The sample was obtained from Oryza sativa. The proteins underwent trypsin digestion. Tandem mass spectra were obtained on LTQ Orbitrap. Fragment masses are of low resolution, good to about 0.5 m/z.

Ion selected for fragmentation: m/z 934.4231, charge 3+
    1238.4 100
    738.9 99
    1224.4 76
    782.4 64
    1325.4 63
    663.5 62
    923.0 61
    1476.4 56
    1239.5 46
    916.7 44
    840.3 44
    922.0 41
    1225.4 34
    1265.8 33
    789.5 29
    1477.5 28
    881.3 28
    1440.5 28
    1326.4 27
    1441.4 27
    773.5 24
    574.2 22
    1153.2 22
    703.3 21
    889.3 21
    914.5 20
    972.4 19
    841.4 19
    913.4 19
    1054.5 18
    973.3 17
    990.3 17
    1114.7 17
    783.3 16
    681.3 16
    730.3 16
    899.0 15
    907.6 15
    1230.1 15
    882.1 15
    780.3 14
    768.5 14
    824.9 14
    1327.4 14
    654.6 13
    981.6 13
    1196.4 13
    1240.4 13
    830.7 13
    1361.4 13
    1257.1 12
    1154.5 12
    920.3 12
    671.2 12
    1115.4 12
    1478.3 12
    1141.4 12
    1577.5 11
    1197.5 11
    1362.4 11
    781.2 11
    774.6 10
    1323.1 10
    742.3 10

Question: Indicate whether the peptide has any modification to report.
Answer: Yes, specifically carbamidomethylation on C3 and carbamidomethylation on C20.

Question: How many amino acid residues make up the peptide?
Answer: Peptide length = 24 residues.

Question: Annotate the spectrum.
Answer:
* 574.2 = y5
* 703.3 = y6
* 840.3 = y7
* 1141.4 = y10
* 1238.4 = y11
* 1325.4 = y12
* 663.5 = y12^2+
* 1440.5 = y13
* 1577.5 = y14
* 789.5 = y14^2+
* 824.9 = y15^2+
* 1323.1 = y23^2+
* 671.2 = b5
* 742.3 = b6
* 889.3 = b7
* 990.3 = b8
* 1153.2 = b9
* 1224.4 = b10
* 1361.4 = b11
* 1476.4 = b12
* 738.9 = b12^2+
* 782.4 = b13^2+
* 830.7 = b14^2+
* 981.6 = b17^2+
* 1230.1 = b21^2+
* 1265.8 = b22^2+
* 1196.4 = a10
* 972.4 = b17-18^2+ or b8-18
* 841.4 = y7 isotope
* 1225.4 = b10 isotope
* 1239.5 = y11 isotope
* 1326.4 = y12 isotope
* 1362.4 = b11 isotope
* 1441.4 = y13 isotope
* 1477.5 = b12 isotope

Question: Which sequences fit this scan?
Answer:
  REC[Carbamidomethyl]PQAFTYAHDSPSLTHEC[Carbamidomethyl]AAPR - 99%